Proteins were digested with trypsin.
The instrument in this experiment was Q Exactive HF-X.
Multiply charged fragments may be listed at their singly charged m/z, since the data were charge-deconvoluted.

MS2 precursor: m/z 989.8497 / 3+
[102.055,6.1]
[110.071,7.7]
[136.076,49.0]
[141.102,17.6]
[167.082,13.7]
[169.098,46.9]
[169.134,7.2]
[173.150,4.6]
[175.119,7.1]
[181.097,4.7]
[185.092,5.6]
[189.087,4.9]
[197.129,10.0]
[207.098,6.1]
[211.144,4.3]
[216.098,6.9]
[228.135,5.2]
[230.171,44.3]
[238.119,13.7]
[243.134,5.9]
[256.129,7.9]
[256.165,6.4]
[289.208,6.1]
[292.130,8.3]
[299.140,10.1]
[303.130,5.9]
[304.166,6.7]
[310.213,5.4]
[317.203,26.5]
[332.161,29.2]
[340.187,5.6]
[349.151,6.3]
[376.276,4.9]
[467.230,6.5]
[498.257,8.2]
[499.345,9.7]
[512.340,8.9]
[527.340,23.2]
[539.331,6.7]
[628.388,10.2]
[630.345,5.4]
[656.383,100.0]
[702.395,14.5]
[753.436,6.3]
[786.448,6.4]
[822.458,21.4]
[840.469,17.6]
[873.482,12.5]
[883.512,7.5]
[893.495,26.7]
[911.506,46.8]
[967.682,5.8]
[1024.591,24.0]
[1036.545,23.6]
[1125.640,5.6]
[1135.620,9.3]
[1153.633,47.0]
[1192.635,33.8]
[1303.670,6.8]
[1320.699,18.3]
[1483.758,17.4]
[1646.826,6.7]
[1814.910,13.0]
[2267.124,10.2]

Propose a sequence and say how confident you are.
[+229.1629]-SPIEPSALEPAYYQGVYSRPVLNTS
Estimated probability: 99%
Lower-ranked matches: none

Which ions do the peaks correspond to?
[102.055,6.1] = immonium E
[110.071,7.7] = unknown
[136.076,49.0] = immonium Y
[141.102,17.6] = int(PA-28)
[167.082,13.7] = int(PS-18)
[169.098,46.9] = int(PA)
[169.134,7.2] = int(PV-28)
[173.150,4.6] = unknown
[175.119,7.1] = unknown
[181.097,4.7] = unknown
[185.092,5.6] = int(PS)
[189.087,4.9] = y2-18
[197.129,10.0] = int(PV)
[207.098,6.1] = y2
[211.144,4.3] = int(PI)
[216.098,6.9] = int(NT)
[228.135,5.2] = int(LN)
[230.171,44.3] = cleaved tag
[238.119,13.7] = int(PSA-18)
[243.134,5.9] = int(IE)
[256.129,7.9] = int(PSA)
[256.165,6.4] = unknown
[289.208,6.1] = a1
[292.130,8.3] = int(YQ)
[299.140,10.1] = unknown
[303.130,5.9] = y3-18
[304.166,6.7] = unknown
[310.213,5.4] = int(PVL)
[317.203,26.5] = b1
[332.161,29.2] = int(PAY)
[340.187,5.6] = int(PIE)
[349.151,6.3] = int(YQG)
[376.276,4.9] = unknown
[467.230,6.5] = unknown
[498.257,8.2] = int(PSALE)
[499.345,9.7] = a3
[512.340,8.9] = unknown
[527.340,23.2] = b3
[539.331,6.7] = unknown
[628.388,10.2] = a4
[630.345,5.4] = y6
[656.383,100.0] = b4
[702.395,14.5] = unknown
[753.436,6.3] = b5
[786.448,6.4] = y7
[822.458,21.4] = b6-18
[840.469,17.6] = b6
[873.482,12.5] = y8
[883.512,7.5] = a7
[893.495,26.7] = b7-18
[911.506,46.8] = b7
[967.682,5.8] = unknown
[1024.591,24.0] = b8
[1036.545,23.6] = y9
[1125.640,5.6] = a9
[1135.620,9.3] = y10
[1153.633,47.0] = b9
[1192.635,33.8] = y11
[1303.670,6.8] = y12-17
[1320.699,18.3] = y12
[1483.758,17.4] = y13
[1646.826,6.7] = y14
[1814.910,13.0] = y16
[2267.124,10.2] = unknown

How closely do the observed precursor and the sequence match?
Calc. m/z 989.8482, error +1.5 ppm.

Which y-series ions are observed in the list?
y2, y6, y7, y8, y9, y10, y11, y12, y13, y14 and y16.